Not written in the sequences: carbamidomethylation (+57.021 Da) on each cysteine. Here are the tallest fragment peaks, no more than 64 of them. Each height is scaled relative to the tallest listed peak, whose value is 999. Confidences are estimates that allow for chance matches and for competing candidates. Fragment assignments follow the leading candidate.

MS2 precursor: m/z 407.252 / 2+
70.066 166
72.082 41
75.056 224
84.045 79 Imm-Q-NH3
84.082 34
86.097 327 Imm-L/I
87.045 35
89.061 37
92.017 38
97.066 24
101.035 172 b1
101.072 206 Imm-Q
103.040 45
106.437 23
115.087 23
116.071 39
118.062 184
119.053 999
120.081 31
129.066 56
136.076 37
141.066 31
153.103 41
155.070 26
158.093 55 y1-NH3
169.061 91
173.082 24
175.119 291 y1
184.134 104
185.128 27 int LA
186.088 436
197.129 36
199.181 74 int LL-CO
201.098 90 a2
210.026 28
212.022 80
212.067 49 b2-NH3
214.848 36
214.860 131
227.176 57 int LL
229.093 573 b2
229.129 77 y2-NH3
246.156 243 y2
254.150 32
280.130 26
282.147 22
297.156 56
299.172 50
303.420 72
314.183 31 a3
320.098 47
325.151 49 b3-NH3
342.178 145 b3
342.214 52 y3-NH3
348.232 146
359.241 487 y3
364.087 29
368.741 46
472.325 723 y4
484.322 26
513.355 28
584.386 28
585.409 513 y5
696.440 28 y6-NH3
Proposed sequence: [+43.0058]-GQLLLAR
ID confidence: 0.85
Other possibilities: other (0.15)
Elemental formula: C35H64N12O10
Intensity explained: 54%
Backbone bonds with an ion: 6 of 6
Organism: Candidatus Nitrospira
Neutral mass: 812.489 Da
Residues whose order the peaks leave open: none

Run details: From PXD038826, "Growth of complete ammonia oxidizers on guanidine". The sample was taken from Candidatus Nitrospira inopinata. Proteolysis was carried out with trypsin. These are HCD spectra acquired on Q Exactive HF.